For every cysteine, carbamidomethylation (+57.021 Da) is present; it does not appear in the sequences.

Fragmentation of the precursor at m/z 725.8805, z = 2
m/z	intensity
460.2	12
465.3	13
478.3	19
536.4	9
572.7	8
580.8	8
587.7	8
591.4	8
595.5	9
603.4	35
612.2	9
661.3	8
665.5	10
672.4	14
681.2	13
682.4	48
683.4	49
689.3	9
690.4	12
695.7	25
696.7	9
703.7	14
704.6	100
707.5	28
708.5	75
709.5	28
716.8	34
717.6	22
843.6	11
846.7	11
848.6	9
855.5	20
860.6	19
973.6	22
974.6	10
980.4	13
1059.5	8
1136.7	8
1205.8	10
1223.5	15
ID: INSYLQEGK[Carbamyl]VEK (confidence 40%)
Annotation: b4-H2O = 460.2, b4 = 478.3, b5 = 591.4, y5 = 603.4, precursor-H2O^2 = 716.8, b7 = 848.6, y7 = 860.6, y8 = 973.6, y8 iso1 = 974.6, b9-NH3 = 1059.5, y9 = 1136.7

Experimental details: This one is from Bacillus subtilis subsp. subtilis str. 168. Recorded for this sample: strain: 168 trp+; material: cells; extract: Lys-C digest; method: LTQ Orbitrap Elite, CID. These are CID spectra. The fragment scans are low resolution (about ±0.5 m/z).